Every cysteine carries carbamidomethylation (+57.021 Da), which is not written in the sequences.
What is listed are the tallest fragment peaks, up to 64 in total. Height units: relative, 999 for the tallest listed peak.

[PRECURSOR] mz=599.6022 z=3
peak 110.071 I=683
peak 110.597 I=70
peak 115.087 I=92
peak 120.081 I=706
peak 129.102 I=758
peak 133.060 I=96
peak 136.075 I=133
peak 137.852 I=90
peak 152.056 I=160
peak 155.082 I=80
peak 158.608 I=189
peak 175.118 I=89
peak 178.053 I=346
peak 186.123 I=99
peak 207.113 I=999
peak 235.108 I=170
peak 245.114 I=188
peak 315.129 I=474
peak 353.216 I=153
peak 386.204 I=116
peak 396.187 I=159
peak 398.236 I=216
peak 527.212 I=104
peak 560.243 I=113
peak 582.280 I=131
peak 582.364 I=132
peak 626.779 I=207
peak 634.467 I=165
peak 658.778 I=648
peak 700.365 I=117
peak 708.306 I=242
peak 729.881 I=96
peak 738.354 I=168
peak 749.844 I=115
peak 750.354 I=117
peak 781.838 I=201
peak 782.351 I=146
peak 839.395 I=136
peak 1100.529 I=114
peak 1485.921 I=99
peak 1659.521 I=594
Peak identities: 207.113: a2 | 120.081: imm(F) | 110.071: imm(H) | 658.778: y11(2+) | 708.306: y12(2+) | 626.779: y11-CH4SO(2+) | 781.838: y13(2+) | 235.108: b2 | 386.204: y3-NH3 | 749.844: y13-CH4SO(2+) | 175.118: y1
Candidate sequences:
- SFFVGNDHM[+15.9949]VEDVER - 90%
Modified residues: oxidation on M9 | Molecular formula: C77H113N21O27S | Precursor error: +0.7 ppm | Cleavages seen: 4 of 14 | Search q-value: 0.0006 | From protein: Fructose-1,6-bisphosphatase class 1 (fbp, Q8XCF0) | Position in protein: 310-324 | Protein's organism: Escherichia coli | Measured neutral mass: 1795.785 Da | Residues whose order the peaks leave open: S1-F2, G5-E14

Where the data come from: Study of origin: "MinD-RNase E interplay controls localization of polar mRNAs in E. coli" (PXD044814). The sample comes from Escherichia coli. Sample conditions: strain: chi1488 (minicell-producing); material: minicells (cell poles); extract: anti-GFP pull-down of MS2-GFP-bound RNA, on-bead tryptic digest. The sample was digested using trypsin. Instrument of acquisition: Q Exactive Plus. Charge deconvolution was applied to those fragments whose charge was readable.